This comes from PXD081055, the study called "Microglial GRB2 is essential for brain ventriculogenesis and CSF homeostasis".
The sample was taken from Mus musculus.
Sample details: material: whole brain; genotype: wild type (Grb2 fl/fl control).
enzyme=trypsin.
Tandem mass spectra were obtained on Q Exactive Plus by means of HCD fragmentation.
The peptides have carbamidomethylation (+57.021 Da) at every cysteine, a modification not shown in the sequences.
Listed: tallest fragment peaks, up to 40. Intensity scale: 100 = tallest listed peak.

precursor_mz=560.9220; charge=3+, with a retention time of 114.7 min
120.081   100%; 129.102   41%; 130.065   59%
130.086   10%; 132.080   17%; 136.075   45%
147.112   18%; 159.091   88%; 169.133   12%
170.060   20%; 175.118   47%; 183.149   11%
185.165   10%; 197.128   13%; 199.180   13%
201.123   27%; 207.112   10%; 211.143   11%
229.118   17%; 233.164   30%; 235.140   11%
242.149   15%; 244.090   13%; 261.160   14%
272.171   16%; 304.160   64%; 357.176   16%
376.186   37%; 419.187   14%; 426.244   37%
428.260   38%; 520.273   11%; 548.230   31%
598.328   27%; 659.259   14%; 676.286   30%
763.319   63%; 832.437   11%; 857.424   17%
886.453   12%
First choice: IFDLQDWSQEDER
Confidence: almost certain
Modified residues: none; Source protein: Succinate--CoA ligase [ADP-forming] subunit beta, mitochondrial (Sucla2, Q9Z2I9); Organism: Mus musculus; Order not shown by the fragments: I1-F2, L4-W7
Labelled peaks:
- y1 +R, 175.12
- y2 +E, 304.16
- y3 +D, 419.19
- y4 +E, 548.23
- y5 +Q, 676.29
- y6 +S, 763.32
- b2 +IF, 261.16
- b3 +D, 376.19
- y5-NH3, 659.26
- a2, 233.16
- internal DL-CO, 201.12
- internal DL, 229.12
- internal LQ, 242.15
- internal QD, 244.09
- internal DLQ, 357.18
- imm F, 120.08
- imm W, 159.09